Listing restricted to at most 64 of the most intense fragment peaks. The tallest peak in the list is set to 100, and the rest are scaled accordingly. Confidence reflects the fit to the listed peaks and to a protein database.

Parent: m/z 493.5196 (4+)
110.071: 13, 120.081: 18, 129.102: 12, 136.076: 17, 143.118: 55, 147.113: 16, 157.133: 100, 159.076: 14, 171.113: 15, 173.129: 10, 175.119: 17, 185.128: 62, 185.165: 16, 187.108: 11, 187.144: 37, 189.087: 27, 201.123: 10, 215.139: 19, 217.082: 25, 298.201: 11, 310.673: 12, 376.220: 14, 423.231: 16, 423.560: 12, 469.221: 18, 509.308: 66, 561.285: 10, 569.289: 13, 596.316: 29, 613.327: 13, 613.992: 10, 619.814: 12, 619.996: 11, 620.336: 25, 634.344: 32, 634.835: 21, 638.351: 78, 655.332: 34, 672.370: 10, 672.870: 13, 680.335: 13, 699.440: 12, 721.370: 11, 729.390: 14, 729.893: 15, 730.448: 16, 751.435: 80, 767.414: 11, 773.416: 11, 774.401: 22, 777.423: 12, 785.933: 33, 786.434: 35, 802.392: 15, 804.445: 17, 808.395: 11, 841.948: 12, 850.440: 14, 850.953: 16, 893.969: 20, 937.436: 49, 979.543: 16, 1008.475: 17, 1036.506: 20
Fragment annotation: 110.071: Imm-H, 129.102: y1-18, 136.076: Imm-Y, 147.113: y1, 157.133: a2, 159.076: int AS, 185.128: b2, 189.087: int SE-28, 217.082: int SE, 310.673: y5-18^2+, 376.220: y6^2+, 509.308: y4, 561.285: b10^2+, 596.316: y15^3+, 619.996: y16^3+, 620.336: y5-18, 638.351: y5, 672.370: y11^2+, 672.870: y11^2+ isotope, 729.390: y12^2+, 729.893: y12^2+ isotope, 751.435: y6, 777.423: y13-17^2+, 785.933: y13^2+, 786.434: y13^2+ isotope, 841.948: y14-17^2+, 893.969: y15^2+, 979.543: y8
Call: LASELNHVQEVLEGYK(me)K [0.85]
Elemental formula: C88H143N23O28
Calculated monoisotopic mass: 1970.0473 Da
Precursor error: +1.0 ppm
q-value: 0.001
Observed mass: 1970.049 Da

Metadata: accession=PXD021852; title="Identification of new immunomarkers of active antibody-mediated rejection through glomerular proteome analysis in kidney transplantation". Species sampled: Homo sapiens. Fifty glomerular sections laser-microdissected from FFPE biopsies; formalin cross-link reversal, short SDS-PAGE, in-gel trypsin digestion; nanoLC C18 50 cm, 55 min gradient, Orbitrap Fusion Lumos positive DDA HCD; Mascot search, label-free XIC quantification. Experimental condition: material: laser-microdissected glomeruli from FFPE kidney allograft biopsy. For digestion, trypsin was used. Instrument of acquisition: Orbitrap Fusion Lumos.